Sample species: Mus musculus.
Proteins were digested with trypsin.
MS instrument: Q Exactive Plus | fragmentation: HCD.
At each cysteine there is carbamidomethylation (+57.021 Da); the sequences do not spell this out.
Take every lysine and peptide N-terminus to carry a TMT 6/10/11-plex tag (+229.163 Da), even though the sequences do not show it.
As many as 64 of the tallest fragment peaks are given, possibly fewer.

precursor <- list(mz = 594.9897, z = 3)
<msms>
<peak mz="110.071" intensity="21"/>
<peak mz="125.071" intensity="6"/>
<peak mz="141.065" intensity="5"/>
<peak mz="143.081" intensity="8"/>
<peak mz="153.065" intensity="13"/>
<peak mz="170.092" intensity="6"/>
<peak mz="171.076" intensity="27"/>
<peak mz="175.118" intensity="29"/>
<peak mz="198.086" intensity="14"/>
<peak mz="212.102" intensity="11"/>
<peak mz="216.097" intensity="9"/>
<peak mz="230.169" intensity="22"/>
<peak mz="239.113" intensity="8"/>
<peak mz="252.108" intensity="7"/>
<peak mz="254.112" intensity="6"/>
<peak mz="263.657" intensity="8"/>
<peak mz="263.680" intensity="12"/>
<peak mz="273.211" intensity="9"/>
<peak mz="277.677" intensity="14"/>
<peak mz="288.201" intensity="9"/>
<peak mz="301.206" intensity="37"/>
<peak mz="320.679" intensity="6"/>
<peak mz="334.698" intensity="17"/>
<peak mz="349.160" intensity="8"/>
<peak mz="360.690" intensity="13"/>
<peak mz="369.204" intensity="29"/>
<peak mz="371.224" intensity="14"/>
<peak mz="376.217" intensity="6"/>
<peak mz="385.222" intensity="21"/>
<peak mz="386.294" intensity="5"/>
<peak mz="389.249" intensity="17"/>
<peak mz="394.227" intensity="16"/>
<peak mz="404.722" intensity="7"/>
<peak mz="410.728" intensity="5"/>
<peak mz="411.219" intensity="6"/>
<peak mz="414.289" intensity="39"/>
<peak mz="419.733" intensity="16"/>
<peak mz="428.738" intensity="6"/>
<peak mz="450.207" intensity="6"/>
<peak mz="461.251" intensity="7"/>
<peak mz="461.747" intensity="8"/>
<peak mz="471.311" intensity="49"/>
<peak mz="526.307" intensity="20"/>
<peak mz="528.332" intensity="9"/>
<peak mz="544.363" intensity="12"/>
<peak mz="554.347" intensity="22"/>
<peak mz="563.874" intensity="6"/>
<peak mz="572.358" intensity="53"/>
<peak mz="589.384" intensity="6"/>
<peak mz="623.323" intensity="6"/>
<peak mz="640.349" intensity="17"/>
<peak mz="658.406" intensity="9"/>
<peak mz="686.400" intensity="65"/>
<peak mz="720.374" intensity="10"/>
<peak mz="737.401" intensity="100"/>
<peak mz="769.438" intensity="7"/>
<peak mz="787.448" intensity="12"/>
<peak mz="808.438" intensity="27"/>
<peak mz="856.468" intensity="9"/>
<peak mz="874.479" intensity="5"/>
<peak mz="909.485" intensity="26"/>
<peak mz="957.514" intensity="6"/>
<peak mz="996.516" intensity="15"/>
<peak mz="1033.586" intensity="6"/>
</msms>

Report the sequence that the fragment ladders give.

Precursor m/z 594.9897 at 3+ works out to 1781.947 Da neutral mass.

y series, read from the C-terminus, beginning at water plus a proton (19.018):
y1 175.118: +156.100 = R
y2 288.201: +113.083 = L/I
y3 389.249: +101.048 = T
y4 526.307: +137.058 = H
y5 640.349: +114.042 = N
y6 737.401: +97.052 = P
y7 808.438: +71.037 = A
y8 909.485: +101.047 = T
y9 996.516: +87.031 = S
Last y -> MH+ (whole peptide): 786.44 = residues not identified by this step

b-ion ladder, read starting at the N-terminus, from a single proton (1.007):
b1 301.206: +300.199 = A with the terminal +229.16
b2 414.289: +113.083 = L/I
b3 471.311: +57.022 = G
b4 572.358: +101.047 = T
b5 686.400: +114.042 = N
b6 787.448: +101.048 = T
b7 874.479: +87.031 = S

The peptide ALGTNTSTAPNHTLR is the match, with a theoretical mass of 1781.959 Da. Caveat: nothing in these steps tells L from I.

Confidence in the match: 0.99
Annotation: 175.118 -> y1 +R | 288.201 -> y2 +L | 389.249 -> y3 +T | 526.307 -> y4 +H | 263.657 -> y4 2+ | 640.349 -> y5 +N | 320.679 -> y5 2+ | 737.401 -> y6 +P | 369.204 -> y6 2+ | 808.438 -> y7 +A | 404.722 -> y7 2+ | 909.485 -> y8 +T | 996.516 -> y9 +S | 301.206 -> b1 +A | 414.289 -> b2 +L | 471.311 -> b3 +G | 572.358 -> b4 +T | 686.400 -> b5 +N | 787.448 -> b6 +T | 874.479 -> b7 +S | 623.323 -> y5-NH3 | 720.374 -> y6-NH3 | 360.690 -> y6-NH3 2+ | 554.347 -> b4-H2O | 769.438 -> b6-H2O | 856.468 -> b7-H2O | 957.514 -> b8-H2O | 273.211 -> a1 | 386.294 -> a2 | 544.363 -> a4 | 658.406 -> a5 | 198.086 -> TN-H2O internal | 212.102 -> PN internal | 216.097 -> TN internal | 239.113 -> HT internal | 252.108 -> NH internal | 349.160 -> PNH internal | 450.207 -> PNHT internal | 110.071 -> imm(H) | 230.169 -> intact tag